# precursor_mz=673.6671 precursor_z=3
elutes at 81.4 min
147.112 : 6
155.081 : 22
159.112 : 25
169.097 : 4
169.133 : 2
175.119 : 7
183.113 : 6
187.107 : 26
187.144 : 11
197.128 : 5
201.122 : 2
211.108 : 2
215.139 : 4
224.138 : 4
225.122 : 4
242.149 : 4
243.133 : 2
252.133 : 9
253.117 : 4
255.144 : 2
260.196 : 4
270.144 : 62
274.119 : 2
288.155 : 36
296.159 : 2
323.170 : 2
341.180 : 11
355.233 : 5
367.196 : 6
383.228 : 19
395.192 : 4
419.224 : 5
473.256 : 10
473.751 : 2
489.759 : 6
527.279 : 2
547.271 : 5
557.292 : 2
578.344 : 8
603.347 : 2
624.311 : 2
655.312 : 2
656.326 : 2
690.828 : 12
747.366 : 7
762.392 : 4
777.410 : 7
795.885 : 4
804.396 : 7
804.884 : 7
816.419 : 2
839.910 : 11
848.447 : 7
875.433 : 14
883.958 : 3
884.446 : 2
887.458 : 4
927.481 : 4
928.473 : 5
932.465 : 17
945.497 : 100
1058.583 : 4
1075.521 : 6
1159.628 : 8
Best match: (ac)-INAANIATDDERDKFAGR [0.65] or anything else [0.35]
Measured neutral mass: 2017.979 Da
Ions assigned: 175.119 (y1); 578.344 (y5); 489.759 (y8^2); 547.271 (y9^2); 655.312 (y11^2); 690.828 (y12^2); 747.366 (y13^2); 804.396 (y14^2); 839.910 (y15^2); 875.433 (y16^2); 932.465 (y17^2); 270.144 (b2); 341.180 (b3); 1075.521 (y9-H2O); 795.885 (y14-NH3^2); 252.133 (b2-H2O); 253.117 (b2-NH3); 323.170 (b3-H2O); 395.192 (b4-NH3); 242.149 (a2)

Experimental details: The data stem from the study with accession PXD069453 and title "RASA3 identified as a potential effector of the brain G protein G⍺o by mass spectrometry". Organism: Mus musculus. The sample: material: whole brain lysate immunoprecipitate; treatment: anti-Gαo IP, GTPγS; dose: 100 µM nucleotide; extract: gel plug in-gel tryptic digest. Enzymatic digestion was performed using trypsin. The instrument was Q Exactive Plus.